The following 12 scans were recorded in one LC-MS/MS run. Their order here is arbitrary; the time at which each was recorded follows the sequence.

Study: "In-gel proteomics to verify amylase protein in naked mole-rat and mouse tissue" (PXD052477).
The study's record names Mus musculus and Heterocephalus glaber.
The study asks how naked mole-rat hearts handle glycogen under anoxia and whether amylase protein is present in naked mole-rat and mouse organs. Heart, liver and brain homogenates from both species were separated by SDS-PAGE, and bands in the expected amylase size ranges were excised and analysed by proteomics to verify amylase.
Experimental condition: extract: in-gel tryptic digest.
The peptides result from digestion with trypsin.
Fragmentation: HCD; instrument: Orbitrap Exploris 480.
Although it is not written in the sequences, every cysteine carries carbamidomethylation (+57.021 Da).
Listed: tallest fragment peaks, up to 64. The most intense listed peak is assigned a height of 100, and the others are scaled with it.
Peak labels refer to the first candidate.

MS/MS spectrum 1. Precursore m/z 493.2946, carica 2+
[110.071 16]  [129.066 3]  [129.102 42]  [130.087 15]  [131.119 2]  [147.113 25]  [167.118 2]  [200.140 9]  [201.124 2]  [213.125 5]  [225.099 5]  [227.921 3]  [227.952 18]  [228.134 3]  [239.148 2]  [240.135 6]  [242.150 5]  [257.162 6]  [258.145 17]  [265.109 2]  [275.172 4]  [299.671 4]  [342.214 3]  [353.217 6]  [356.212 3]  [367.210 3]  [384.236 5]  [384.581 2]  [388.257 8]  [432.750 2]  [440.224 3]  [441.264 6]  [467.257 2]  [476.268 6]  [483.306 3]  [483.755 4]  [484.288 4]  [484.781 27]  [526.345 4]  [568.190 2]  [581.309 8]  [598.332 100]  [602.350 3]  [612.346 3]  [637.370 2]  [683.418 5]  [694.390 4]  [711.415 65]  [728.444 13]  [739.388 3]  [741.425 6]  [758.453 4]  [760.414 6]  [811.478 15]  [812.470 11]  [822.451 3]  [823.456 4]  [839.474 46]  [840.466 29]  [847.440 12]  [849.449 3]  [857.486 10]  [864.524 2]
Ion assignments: 147.113: y1, 275.172: y2, 388.257: y3, 602.350: y5, 758.453: y6, 228.134: b2, 384.236: b3, 483.306: b4, 598.332: b5, 299.671: b5^2+, 711.415: b6, 356.212: b6^2+, 839.474: b7, 129.102: y1-H2O, 130.087: y1-NH3, 257.162: y2-H2O, 258.145: y2-NH3, 741.425: y6-NH3, 367.210: b3-NH3, 581.309: b5-NH3, 694.390: b6-NH3, 822.451: b7-NH3, 200.140: a2, 683.418: a6, 811.478: a7, 484.288: parent-H2O^2+, 484.781: parent-NH3^2+, 242.150: LQ internal
Best hit: NLRVDLQK - 99%
RT (min): 24.1

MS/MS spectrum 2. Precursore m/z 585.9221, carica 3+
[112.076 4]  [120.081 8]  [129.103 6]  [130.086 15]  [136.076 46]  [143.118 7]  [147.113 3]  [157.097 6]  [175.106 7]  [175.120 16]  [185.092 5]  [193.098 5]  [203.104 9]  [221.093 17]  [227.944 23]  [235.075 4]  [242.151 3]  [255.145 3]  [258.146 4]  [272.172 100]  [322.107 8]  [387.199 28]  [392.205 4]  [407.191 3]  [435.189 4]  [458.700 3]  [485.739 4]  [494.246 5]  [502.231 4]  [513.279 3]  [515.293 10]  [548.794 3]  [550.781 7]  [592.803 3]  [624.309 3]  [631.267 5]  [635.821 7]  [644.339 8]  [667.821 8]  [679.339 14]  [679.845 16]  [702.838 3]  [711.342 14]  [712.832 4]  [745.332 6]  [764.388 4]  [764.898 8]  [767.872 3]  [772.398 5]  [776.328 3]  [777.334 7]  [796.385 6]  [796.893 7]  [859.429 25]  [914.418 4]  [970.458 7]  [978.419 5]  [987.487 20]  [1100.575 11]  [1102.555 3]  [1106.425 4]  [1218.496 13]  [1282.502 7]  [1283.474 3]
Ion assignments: 175.120: y1, 272.172: y2, 387.199: y3, 502.231: y4, 631.267: y5, 777.334: y12^2+, 203.104: b2, 978.419: b8, 255.145: y2-NH3, 745.332: y12-CH4SO^2+, 185.092: b2-H2O, 175.106: a2, 120.081: imm. F
Best hit: TTLDRM(+15.99)EDFEDDPR - 99%
Likely also present: YGISSM(+15.99)IQSQEKPDR [z=3] - 221.093: b2, 515.293: y4, 644.339: y5, 772.398: y6, 859.429: y7, 987.487: y8, 1100.575: y9
RT (min): 25.4

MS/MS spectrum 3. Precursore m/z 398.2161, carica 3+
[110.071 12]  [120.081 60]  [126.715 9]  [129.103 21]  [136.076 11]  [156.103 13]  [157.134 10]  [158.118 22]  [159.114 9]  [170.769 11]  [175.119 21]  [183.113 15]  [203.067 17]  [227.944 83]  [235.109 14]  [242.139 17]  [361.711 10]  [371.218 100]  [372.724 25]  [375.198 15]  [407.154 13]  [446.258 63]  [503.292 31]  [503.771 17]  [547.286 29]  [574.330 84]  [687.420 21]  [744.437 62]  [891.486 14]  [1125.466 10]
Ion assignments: 175.119: y1, 375.198: y3, 503.292: y4, 574.330: y5, 687.420: y6, 744.437: y7, 372.724: y7^2+, 446.258: y8^2+, 503.771: y9^2+, 547.286: y10^2+, 159.114: a2, 203.067: SD internal, 407.154: SDFG internal, 120.081: imm. F
Best hit: VSDFGLAKAER - 99%
RT (min): 27.5

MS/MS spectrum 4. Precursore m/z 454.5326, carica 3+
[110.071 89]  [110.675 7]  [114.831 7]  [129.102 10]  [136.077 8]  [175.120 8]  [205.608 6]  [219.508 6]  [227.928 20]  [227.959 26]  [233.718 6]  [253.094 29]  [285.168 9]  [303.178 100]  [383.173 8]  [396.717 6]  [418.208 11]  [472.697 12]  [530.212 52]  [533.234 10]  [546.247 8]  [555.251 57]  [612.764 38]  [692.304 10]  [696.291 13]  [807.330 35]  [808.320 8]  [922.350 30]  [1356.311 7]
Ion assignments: 175.120: y1, 303.178: y2, 418.208: y3, 533.234: y4, 696.291: y5, 555.251: y8^2+, 612.764: y9^2+, 253.094: b2, 472.697: b7^2+, 530.212: b8^2+, 285.168: y2-H2O, 807.330: y6-H2O, 808.320: y6-NH3, 546.247: y8-H2O^2+, 110.071: imm. H, 136.077: imm. Y
Best hit: HDQREYDDQR - 99%
RT (min): 7.3

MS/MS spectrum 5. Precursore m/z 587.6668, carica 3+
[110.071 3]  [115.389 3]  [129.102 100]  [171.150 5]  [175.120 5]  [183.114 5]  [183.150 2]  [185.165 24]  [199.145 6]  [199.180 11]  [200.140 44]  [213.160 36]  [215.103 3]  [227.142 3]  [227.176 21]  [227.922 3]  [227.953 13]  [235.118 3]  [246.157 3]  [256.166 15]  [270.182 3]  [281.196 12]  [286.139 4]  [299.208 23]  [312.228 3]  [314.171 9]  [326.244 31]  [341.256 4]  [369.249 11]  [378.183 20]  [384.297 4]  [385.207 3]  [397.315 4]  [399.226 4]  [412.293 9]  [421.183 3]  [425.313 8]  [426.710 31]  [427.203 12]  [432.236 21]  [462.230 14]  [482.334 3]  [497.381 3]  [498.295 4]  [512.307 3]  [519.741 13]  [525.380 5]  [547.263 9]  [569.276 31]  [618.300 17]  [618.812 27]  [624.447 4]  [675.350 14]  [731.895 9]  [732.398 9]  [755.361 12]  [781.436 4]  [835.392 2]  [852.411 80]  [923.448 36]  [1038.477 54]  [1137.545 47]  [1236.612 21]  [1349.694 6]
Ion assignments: 175.120: y1, 246.157: y2, 432.236: y3, 547.263: y4, 618.300: y5, 755.361: y6, 378.183: y6^2+, 852.411: y7, 426.710: y7^2+, 923.448: y8, 462.230: y8^2+, 1038.477: y9, 519.741: y9^2+, 1137.545: y10, 569.276: y10^2+, 1236.612: y11, 618.812: y11^2+, 1349.694: y12, 675.350: y12^2+, 731.895: y13^2+, 781.436: y14^2+, 200.140: b2, 299.208: b3, 412.293: b4, 525.380: b5, 624.447: b6, 835.392: y7-NH3, 183.114: b2-NH3, 281.196: b3-H2O, 384.297: a4, 497.381: a5, 171.150: VV-CO internal, 185.165: VL-CO internal, 199.145: VV internal, 199.180: LL-CO internal, 213.160: VL internal, 215.103: VD internal, 227.176: LL internal, 235.118: PH internal, 286.139: VDA internal, 312.228: LVV internal, 314.171: VVD internal, 326.244: VLL internal, 341.256: KVL internal, 385.207: VVDA internal, 421.183: DAPH internal, 425.313: VLLV internal, 110.071: imm. H, 732.398: y13^2+ isotope
Best hit: AKVLLVVDAPHADWAR - 99%
RT (min): 40.5

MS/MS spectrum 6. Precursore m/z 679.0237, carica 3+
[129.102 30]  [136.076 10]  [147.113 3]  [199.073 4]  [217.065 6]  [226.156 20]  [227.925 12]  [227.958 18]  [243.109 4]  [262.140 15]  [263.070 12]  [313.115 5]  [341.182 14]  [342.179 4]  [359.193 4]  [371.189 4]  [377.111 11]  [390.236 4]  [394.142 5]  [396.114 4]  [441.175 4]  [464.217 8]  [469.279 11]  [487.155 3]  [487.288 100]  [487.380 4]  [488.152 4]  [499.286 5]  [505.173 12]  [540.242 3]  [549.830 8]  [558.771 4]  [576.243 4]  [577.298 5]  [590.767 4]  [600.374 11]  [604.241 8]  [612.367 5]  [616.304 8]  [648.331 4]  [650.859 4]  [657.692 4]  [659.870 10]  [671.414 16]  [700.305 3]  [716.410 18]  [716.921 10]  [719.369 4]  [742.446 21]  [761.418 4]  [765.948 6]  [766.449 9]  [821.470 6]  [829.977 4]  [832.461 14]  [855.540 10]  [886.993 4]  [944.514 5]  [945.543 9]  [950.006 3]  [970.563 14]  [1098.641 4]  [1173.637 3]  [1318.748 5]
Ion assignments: 147.113: y1, 262.140: y2, 390.236: y3, 487.288: y4, 600.374: y5, 671.414: y6, 742.446: y7, 855.540: y8, 970.563: y9, 1098.641: y10, 549.830: y10^2+, 1318.748: y12, 659.870: y12^2+, 716.410: y13^2+, 765.948: y14^2+, 829.977: y15^2+, 886.993: y16^2+, 944.514: y17^2+, 263.070: b2, 377.111: b3, 505.173: b4, 604.241: b5, 590.767: b10^2+, 129.102: y1-H2O, 469.279: y4-H2O, 650.859: y12-H2O^2+, 821.470: y15-NH3^2+, 199.073: b2-CH4SO, 313.115: b3-CH4SO, 441.175: b4-CH4SO, 487.155: b4-H2O, 488.152: b4-NH3, 540.242: b5-CH4SO, 700.305: b6-NH3, 576.243: a5, 657.692: parent-CH4SO^3+, 226.156: PK internal, 243.109: NQ internal, 341.182: PKD internal, 342.179: NQV internal, 464.217: GYKD internal, 136.076: imm. Y, 766.449: y14^2+ isotope
Best hit: M(+15.99)DNQVLGYKDLAAIPKDK - 99%
RT (min): 37.5

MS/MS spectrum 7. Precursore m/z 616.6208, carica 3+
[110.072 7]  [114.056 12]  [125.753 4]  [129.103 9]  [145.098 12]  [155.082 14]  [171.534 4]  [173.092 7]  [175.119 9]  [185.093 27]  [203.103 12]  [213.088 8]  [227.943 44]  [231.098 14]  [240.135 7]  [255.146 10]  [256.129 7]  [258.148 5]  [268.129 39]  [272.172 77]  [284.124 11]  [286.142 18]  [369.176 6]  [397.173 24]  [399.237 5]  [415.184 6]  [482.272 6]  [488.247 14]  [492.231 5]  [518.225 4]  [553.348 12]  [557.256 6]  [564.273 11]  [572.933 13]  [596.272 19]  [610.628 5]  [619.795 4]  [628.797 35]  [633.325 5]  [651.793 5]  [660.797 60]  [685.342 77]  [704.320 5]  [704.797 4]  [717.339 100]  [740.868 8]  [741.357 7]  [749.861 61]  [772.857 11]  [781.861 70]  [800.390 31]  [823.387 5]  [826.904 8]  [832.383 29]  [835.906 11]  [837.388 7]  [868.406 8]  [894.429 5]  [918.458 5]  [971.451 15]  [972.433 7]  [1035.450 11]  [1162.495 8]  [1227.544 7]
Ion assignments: 175.119: y1, 272.172: y2, 488.247: y4, 1035.450: y9, 518.225: y9^2+, 596.272: y10^2+, 660.797: y11^2+, 717.339: y12^2+, 781.861: y13^2+, 832.383: y14^2+, 114.056: b1, 185.093: b2, 286.142: b3, 415.184: b4, 255.146: y2-NH3, 971.451: y9-CH4SO, 564.273: y10-CH4SO^2+, 628.797: y11-CH4SO^2+, 651.793: y11-H2O^2+, 685.342: y12-CH4SO^2+, 749.861: y13-CH4SO^2+, 772.857: y13-H2O^2+, 800.390: y14-CH4SO^2+, 823.387: y14-H2O^2+, 268.129: b3-H2O, 397.173: b4-H2O, 258.148: a3, 145.098: AT-CO internal, 155.082: AT-H2O internal, 173.092: AT internal, 203.103: TE-CO internal, 213.088: TE-H2O internal, 231.098: TE internal, 399.237: LER internal
Best hit: (+42.01)-AATELERPSSM(+15.99)ESEPR - 99%
RT (min): 27.8

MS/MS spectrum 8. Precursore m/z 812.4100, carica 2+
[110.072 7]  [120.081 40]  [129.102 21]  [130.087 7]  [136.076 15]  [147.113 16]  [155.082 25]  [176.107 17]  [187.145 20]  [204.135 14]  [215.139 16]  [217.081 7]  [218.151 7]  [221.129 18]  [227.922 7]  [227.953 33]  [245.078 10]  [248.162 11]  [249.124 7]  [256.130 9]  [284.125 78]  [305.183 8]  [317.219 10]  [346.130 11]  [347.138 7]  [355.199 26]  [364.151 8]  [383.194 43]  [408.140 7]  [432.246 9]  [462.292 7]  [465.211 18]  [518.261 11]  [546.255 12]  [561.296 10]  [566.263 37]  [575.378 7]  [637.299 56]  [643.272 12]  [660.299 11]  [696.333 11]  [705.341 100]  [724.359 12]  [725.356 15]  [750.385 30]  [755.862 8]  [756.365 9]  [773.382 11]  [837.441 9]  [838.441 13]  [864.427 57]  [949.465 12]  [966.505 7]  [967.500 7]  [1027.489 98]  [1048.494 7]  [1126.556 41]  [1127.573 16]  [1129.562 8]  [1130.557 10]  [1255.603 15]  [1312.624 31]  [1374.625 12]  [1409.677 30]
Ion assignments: 147.113: y1, 218.151: y2, 305.183: y3, 465.211: y4, 566.263: y5, 637.299: y6, 750.385: y7, 864.427: y8, 1027.489: y9, 1126.556: y10, 1255.603: y11, 1312.624: y12, 1409.677: y13, 705.341: y13^2+, 755.862: y14^2+, 215.139: b2, 129.102: y1-H2O, 130.087: y1-NH3, 696.333: y13-H2O^2+, 187.145: a2, 155.082: PG internal, 256.130: TPG internal, 284.125: PGE internal, 383.194: PGEV internal, 546.255: PGEVY internal, 660.299: PGEVYN internal, 136.076: imm. Y, 756.365: y14^2+ isotope
Best hit: LTPGEVYNLATCSAK - 99%
Likely also present: FTDEYQLYEDIGK [z=2] - 204.135: y2, 249.124: b2, 317.219: y3, 364.151: b3, 432.246: y4, 837.441: y7
RT (min): 42.2

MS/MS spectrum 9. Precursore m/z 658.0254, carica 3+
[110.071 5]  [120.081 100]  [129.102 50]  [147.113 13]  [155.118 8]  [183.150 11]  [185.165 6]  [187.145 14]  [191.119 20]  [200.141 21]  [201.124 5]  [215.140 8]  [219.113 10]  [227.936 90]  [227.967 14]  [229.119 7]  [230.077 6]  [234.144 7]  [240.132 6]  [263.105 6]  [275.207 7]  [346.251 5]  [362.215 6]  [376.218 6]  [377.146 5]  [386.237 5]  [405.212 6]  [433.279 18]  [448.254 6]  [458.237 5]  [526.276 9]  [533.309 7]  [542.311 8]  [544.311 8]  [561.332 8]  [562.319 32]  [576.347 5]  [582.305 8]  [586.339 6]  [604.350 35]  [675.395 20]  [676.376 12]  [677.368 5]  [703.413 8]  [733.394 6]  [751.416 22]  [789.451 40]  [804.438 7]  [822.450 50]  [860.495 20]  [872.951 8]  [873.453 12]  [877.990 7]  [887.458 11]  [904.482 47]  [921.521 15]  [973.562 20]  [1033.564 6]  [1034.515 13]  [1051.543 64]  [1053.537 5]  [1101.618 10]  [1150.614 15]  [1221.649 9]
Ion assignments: 147.113: y1, 275.207: y2, 346.251: y3, 433.279: y4, 562.319: y5, 789.451: y7, 904.482: y8, 1051.543: y9, 526.276: y9^2+, 1150.614: y10, 1221.649: y11, 219.113: b2, 604.350: b6, 751.416: b7, 822.450: b8, 921.521: b9, 129.102: y1-H2O, 544.311: y5-H2O, 887.458: y8-NH3, 1034.515: y9-NH3, 586.339: b6-H2O, 804.438: b8-H2O, 191.119: a2, 200.141: AK internal, 201.124: SI internal, 230.077: DN internal, 263.105: FD internal, 377.146: FDN internal, 405.212: GSIF internal, 120.081: imm. F
Best hit: AFKGSIFAVFDNIESAKK - 99%
RT (min): 47.4

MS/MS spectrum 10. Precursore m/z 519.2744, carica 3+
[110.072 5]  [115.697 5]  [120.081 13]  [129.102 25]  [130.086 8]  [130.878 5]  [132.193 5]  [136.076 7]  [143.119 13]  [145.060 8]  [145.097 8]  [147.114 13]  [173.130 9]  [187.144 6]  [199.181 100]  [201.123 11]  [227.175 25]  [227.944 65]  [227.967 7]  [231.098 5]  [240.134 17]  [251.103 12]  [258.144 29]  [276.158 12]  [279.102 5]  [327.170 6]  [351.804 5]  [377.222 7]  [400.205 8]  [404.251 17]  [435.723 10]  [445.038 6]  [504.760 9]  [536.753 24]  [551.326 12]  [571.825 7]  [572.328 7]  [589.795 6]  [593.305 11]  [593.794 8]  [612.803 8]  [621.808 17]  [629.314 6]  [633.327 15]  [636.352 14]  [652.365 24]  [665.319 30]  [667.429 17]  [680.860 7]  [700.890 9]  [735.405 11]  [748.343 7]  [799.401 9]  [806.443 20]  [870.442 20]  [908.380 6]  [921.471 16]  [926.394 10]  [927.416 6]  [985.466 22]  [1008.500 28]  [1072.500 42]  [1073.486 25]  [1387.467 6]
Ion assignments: 147.114: y1, 276.158: y2, 404.251: y3, 551.326: y4, 652.365: y5, 799.401: y6, 400.205: y6^2+, 870.442: y7, 435.723: y7^2+, 985.466: y8, 1072.500: y9, 536.753: y9^2+, 593.305: y10^2+, 621.808: y11^2+, 665.319: y12^2+, 227.175: b2, 129.102: y1-H2O, 130.086: y1-NH3, 258.144: y2-H2O, 735.405: y6-CH4SO, 806.443: y7-CH4SO, 921.471: y8-CH4SO, 1008.500: y9-CH4SO, 612.803: y11-H2O^2+, 633.327: y12-CH4SO^2+, 199.181: a2, 145.060: SG internal, 173.130: LS-CO internal, 201.123: LS internal, 120.081: imm. F
Best hit: LLSGLSDAM(+15.99)TFKEK - 99%
RT (min): 36.1

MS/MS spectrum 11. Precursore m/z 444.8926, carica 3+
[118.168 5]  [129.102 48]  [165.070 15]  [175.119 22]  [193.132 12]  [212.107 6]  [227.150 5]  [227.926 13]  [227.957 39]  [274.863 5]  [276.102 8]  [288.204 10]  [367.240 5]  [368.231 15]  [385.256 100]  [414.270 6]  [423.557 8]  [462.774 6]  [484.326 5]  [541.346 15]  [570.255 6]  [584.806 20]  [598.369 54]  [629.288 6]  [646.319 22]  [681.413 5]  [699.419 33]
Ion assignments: 175.119: y1, 288.204: y2, 385.256: y3, 193.132: y3^2+, 484.326: y4, 541.346: y5, 598.369: y6, 699.419: y7, 276.102: b2, 368.231: y3-NH3, 681.413: y7-H2O, 584.806: y11-NH3^2+, 570.255: b5-CH4SO, 423.557: parent-CH4SO^3+
Best hit: M(+15.99)QDDKTGGVPIR - 99%
RT (min): 18.8

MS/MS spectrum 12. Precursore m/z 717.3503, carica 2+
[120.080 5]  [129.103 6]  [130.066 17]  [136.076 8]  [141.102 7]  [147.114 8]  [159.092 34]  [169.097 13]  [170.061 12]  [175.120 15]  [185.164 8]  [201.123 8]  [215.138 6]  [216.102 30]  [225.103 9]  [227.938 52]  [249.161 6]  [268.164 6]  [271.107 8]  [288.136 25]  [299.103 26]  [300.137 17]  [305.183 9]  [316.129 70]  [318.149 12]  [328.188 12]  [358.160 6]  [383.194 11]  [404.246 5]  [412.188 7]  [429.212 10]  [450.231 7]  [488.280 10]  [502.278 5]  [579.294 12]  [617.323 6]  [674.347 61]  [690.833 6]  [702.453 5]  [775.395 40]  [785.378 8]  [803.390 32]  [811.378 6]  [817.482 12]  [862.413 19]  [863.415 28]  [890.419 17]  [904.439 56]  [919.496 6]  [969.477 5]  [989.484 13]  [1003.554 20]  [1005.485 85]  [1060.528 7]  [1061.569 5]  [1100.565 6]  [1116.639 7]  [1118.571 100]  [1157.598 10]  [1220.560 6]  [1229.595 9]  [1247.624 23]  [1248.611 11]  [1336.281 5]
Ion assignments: 175.120: y1, 488.280: y4, 617.323: y5, 674.347: y6, 803.390: y7, 904.439: y8, 1005.485: y9, 1118.571: y10, 1247.624: y11, 316.129: b2, 429.212: b3, 785.378: y7-H2O, 1100.565: y10-H2O, 1229.595: y11-H2O, 288.136: a2, 215.138: LT internal, 159.092: imm. W
Best hit: WELTTEGEEIAR - 99%
RT (min): 39.9